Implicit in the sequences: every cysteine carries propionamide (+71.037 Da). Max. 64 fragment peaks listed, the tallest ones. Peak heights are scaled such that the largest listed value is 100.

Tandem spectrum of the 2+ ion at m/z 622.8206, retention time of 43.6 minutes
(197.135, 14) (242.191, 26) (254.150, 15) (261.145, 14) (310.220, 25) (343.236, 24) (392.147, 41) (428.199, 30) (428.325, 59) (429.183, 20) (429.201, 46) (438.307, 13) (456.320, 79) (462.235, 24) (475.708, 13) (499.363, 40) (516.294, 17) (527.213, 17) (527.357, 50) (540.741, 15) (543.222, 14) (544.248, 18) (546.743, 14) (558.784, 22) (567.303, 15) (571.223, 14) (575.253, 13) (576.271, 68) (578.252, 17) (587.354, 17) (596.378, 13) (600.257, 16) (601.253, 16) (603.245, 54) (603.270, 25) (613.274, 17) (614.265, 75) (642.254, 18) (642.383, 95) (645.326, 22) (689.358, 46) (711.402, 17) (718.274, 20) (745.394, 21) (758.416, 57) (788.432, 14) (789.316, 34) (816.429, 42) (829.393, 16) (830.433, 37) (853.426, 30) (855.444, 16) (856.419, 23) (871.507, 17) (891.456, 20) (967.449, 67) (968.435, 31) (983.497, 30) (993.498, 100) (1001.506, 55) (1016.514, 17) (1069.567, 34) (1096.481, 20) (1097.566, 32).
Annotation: 242.191 [b2], 261.145 [y2], 343.236 [b3], 428.325 [a4], 429.201 [y4], 438.307 [b4-H2O], 456.320 [b4], 499.363 [a5], 527.357 [b5], 603.245 [y5], 642.383 [b6], 718.274 [y6], 788.432 [a7], 789.316 [y7], 816.429 [b7], 855.444 [b8-H2O], 856.419 [b8-NH3], 967.449 [b9-NH3], 1097.566 [b10]
Candidates, best first:
1. KITIADCGQ[Ammonia-loss]LE (uncertain, 55%)
2. other (uncertain, 45%)

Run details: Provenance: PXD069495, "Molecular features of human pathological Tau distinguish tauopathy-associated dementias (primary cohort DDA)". The sample analysed here came from Homo sapiens. The sample: material: cerebral cortex; clinical group: chronic traumatic encephalopathy; extract: sarkosyl-insoluble fraction. Proteins were cut into peptides with trypsin. Mass spectrometer used: timsTOF Pro.